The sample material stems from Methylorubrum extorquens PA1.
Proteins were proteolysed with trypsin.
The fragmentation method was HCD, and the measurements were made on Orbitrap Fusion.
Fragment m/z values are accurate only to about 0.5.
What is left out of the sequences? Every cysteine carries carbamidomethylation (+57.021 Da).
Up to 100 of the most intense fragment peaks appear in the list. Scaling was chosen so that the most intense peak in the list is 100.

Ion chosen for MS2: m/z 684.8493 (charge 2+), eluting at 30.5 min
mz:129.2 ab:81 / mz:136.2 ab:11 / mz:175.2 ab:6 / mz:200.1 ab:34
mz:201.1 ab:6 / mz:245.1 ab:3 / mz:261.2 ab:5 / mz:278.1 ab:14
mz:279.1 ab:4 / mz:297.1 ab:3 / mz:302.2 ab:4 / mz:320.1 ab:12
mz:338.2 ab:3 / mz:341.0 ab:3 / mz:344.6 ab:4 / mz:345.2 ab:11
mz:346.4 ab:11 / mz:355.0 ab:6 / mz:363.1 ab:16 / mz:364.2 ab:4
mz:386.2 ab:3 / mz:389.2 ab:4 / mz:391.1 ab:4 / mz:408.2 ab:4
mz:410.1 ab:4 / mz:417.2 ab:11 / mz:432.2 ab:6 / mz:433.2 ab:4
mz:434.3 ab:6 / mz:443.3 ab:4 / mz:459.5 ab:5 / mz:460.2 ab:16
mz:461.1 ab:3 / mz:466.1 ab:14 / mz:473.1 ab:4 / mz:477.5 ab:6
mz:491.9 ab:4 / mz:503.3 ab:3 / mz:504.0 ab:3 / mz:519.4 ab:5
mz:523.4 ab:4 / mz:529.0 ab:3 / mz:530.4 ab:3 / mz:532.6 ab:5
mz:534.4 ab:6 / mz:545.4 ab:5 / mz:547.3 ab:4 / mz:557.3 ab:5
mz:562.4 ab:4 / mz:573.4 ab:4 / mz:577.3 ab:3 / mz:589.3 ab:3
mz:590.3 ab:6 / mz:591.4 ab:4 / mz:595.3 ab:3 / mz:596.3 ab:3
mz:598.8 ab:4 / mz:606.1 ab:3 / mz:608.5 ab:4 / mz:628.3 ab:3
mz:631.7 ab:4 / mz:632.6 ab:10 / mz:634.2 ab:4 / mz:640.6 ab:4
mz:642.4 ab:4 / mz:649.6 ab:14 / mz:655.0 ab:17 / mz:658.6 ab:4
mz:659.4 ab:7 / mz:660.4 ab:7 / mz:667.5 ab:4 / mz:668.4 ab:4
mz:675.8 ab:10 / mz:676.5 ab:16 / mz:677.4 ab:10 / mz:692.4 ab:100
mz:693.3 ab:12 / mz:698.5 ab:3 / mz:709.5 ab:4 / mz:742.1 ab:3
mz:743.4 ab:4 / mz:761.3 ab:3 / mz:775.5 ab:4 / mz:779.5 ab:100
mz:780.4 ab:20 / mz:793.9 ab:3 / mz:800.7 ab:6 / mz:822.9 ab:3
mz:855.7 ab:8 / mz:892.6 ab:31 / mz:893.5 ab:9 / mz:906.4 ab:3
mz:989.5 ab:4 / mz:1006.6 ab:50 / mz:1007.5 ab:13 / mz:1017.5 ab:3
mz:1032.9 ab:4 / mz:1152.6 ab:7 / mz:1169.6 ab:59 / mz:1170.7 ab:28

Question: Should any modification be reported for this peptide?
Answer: None.

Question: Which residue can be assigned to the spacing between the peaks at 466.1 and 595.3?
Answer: Taking the difference yields 129.2, in agreement with glutamate (E), residue mass 129.0.

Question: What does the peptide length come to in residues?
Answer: 11 residues in total.

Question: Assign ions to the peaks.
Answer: y5 = 692.4, y6 = 779.5, y9 = 1169.6, y8 = 1006.6, b2 = 200.1, y7 = 892.6, y9 iso1 = 1170.7, y6 iso1 = 780.4, b4-17 = 460.2, b3 = 363.1, y10(2+) = 649.6, y3 = 466.1, y8 iso1 = 1007.5, y5 iso1 = 693.3, y2-18 = 320.1, b3-18 = 345.2, imm(Y) = 136.2, prec-18(2+) = 675.8, y7 iso1 = 893.5, y9-17 = 1152.6, b6-17 = 660.4, b6-18 = 659.4, y1 = 175.2, b5 = 590.3, b3 iso1 = 364.2, b5-17 = 573.4, y8-17 = 989.5, b4-17 iso1 = 461.1, y4-18 = 577.3, y6-18 = 761.3, y2 = 338.2, y4 = 595.3

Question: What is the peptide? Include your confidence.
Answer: AKYNLSPEQYR
Confidence: confident

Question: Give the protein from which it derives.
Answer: Transcriptional regulatory protein mucR (mucR, A0A2N9AZ28), residues 104 to 114 (not unique: other genes encoding it, 2).

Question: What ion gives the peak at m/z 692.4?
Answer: m/z 692.4 corresponds to y5, i.e. the last 5 residues (PEQYR), charge 1+.